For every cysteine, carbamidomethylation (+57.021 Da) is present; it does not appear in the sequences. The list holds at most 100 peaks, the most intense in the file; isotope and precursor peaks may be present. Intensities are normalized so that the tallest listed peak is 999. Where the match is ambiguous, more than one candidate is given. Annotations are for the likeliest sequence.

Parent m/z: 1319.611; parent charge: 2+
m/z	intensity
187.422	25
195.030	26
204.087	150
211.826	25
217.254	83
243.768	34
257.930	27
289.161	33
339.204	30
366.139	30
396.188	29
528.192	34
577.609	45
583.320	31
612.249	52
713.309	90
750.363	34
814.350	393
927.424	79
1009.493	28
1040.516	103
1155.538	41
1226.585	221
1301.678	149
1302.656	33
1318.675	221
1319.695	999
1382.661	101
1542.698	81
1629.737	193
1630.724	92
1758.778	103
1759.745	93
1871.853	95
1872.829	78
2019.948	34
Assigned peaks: y3 289.161 | y5 612.249 | y6 713.309 | y7 814.350 | y8 927.424 | y9 1040.516 | y10 1155.538 | y11 1226.585 | y13 1382.661 | y14 1542.698 | y15 1629.737 | y16 1758.778 | y17 1871.853 | b10 1009.493
Sequence: SSVSSATFLESCGVADLITTCYGGR
Confidence: firm
Chemical formula: C110H176N30O41S2
Calculated mass: 2637.2051 Da
Intensity explained: 41%
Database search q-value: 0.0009
Protein match: Glycerol-3-phosphate dehydrogenase [NAD(+)] (gpd1c, Q7T3H5)
Residues: 245-269

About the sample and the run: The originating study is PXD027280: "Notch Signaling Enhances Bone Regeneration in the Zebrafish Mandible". Species sampled: Danio rerio. Digestion: trypsin. MS instrument: Q Exactive HF. These are deconvoluted peaks, so an ion of higher charge, the precursor included, can appear at its 1+ m/z.